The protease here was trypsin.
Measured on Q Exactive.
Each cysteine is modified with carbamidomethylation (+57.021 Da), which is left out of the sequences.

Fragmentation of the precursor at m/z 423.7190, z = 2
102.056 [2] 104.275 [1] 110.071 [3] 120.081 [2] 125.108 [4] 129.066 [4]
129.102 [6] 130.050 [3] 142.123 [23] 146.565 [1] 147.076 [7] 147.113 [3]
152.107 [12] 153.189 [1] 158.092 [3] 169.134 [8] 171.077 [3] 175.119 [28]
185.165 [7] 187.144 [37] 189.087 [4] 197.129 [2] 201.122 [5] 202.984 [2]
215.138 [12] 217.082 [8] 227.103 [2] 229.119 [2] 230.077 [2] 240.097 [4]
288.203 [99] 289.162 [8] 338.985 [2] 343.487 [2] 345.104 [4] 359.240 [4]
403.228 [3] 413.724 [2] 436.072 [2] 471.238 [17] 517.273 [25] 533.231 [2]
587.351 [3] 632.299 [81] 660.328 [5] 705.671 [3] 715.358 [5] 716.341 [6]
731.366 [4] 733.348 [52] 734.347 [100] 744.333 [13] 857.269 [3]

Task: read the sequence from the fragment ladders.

Precursor m/z 423.7190, charge 2+, neutral mass 845.423 Da.

y series, read from the C-terminus, starting from water plus a proton (19.018):
y1 175.119: +156.101 = R
y2 288.203: +113.084 = L/I
y3 403.228: +115.025 = D
y4 517.273: +114.045 = N
y5 632.299: +115.026 = D
y6 733.348: +101.049 = T
Difference between MH+ and the last y ion: 113.08 = L/I

Spectrum assigned to LTDNDLR (calc. 845.424 Da). Telling L from I takes more than these masses.

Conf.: 0.99
Peak annotations:
* 158.09 = y1-NH3
* 175.12 = y1
* 187.14 = a2
* 189.09 = int TD-CO
* 197.13 = b2-H2O
* 201.12 = int DL-CO
* 215.14 = b2
* 217.08 = int TD
* 229.12 = int DL
* 230.08 = int DN
* 288.20 = y2
* 345.10 = int DND
* 403.23 = y3
* 517.27 = y4
* 632.30 = y5
* 733.35 = y6